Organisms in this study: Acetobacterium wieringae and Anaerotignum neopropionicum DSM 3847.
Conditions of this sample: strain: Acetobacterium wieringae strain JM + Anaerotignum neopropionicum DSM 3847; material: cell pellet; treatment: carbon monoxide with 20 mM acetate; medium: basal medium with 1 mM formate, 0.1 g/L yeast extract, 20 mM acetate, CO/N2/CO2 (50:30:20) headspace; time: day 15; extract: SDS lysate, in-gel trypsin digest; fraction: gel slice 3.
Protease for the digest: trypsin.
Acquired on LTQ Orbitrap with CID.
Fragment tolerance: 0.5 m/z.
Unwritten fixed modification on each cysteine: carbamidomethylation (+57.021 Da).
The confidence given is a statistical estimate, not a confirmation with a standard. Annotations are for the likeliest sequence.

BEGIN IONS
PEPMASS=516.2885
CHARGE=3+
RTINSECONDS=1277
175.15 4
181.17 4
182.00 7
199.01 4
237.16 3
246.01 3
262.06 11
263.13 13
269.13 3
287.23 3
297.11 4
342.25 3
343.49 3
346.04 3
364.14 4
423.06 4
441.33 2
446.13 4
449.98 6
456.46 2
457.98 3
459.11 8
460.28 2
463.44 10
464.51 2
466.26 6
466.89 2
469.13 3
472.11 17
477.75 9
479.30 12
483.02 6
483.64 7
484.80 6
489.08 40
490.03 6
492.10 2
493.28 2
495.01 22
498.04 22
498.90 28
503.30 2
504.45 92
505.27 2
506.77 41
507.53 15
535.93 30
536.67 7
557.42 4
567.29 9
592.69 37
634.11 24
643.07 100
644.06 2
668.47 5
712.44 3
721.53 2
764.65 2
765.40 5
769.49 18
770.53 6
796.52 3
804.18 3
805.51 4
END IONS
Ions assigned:
- 557.42: y5
- 479.30: y9^2+
- 535.93: y10^2+ +I
- 592.69: y11^2+ +I
- 643.07: y12^2+ +T
- 263.13: b2 +DM[Oxidation]
- 364.14: b3 +T
- 634.11: y12-H2O^2+
- 472.11: y13-H2O^3+
Likeliest peptide: DM[Oxidation]TIISGQKPIVTK [confident]
Chemical formula: C67H119N17O22S
Calculated monoisotopic mass: 1545.8436 Da
Precursor mass error: +0.0 ppm
Explained intensity: 33%
Bonds covered: 5 of 13
From protein: Large ribosomal subunit protein uL5 (rplE, A0A136WCU0)
Organism: Anaerotignum neopropionicum
Precursor neutral mass: 1545.844 Da